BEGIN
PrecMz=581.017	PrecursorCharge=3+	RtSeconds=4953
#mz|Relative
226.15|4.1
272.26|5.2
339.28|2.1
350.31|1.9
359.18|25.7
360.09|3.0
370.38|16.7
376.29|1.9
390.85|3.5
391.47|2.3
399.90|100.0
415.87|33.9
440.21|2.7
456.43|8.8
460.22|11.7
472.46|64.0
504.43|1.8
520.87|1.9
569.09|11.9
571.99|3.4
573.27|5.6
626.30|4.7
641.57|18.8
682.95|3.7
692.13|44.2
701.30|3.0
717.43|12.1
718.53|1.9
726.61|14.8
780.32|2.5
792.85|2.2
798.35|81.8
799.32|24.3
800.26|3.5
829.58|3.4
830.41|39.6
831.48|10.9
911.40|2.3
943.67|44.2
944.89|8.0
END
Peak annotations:
399.90	y7++
798.35	y7
472.46	b6++
692.13	b10++
943.67	b6
830.41	b5
415.87	b5++
359.18	y3
799.32	y7 M+1
641.57	b9++
726.61	b11-H2O++
717.43	b4
460.22	y4
831.48	b5 M+1
456.43	y8++ or b2
573.27	y5
272.26	y2
682.95	b10-H2O++
390.85	y7-H2O++
360.09	y3 M+1
701.30	y6
911.40	y8
718.53	b4 M+1
Candidate: [TMT6plex]-ILTC[Carbamidomethyl]LLPQLTSPR - 0.99
Modified residues: a TMT 6/10/11-plex tag on the N-terminus and carbamidomethylation on C4; Elemental formula: C75[13C]4H138N19[15N]O21S; Theoretical neutral mass: 1740.0171 Da; Intensity explained: 88%; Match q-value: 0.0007; Organism: Homo sapiens; Observed mass: 1740.029 Da; Cleavage: one end was not made by the enzyme; Order not fixed by the main ion series: I1-C4, P12-R13

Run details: organism=Homo sapiens. Experimental condition: material: cells (streptavidin-enriched proximity-labeled proteins); genotype: doxycycline-inducible AT1R-APEX overexpression; extract: biotin-streptavidin enrichment; method: TMT multiplexed labeling, Orbitrap. Proteins were digested with trypsin. The fragmentation method was CID. Fragment m/z values are accurate only to about 0.5.